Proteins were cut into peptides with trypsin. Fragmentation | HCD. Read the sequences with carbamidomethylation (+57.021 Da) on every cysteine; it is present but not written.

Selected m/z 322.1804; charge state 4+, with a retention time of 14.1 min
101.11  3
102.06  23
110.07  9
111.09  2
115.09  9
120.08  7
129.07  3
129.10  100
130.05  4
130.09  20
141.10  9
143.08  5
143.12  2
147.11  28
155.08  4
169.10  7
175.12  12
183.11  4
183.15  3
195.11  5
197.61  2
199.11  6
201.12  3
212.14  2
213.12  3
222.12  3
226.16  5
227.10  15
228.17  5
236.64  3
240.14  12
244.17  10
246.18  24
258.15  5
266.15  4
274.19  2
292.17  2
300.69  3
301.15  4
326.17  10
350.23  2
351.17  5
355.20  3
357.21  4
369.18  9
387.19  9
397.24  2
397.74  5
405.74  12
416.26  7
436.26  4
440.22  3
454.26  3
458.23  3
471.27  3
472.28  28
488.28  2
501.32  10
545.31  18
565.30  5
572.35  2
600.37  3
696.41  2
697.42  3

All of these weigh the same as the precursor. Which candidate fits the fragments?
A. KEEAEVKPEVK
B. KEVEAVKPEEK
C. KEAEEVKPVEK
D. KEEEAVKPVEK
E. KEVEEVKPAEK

Option: A; peptide: KEEAEVKPEVK.

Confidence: near certain, 99%
Assignments:
101.11  a1
102.06  imm E
129.10  y1-H2O
130.09  y1-NH3
147.11  y1
228.17  y2-H2O
236.64  y4^2
240.14  b2-H2O
246.18  y2
258.15  b2
292.17  y5-NH3^2
300.69  y5^2
326.17  int PEV
350.23  y6^2
355.20  int KPE
357.21  y3-H2O
369.18  b3-H2O
387.19  b3
405.74  y7-H2O^2
440.22  b4-H2O
454.26  y4-H2O
458.23  b4
472.28  y4
600.37  y5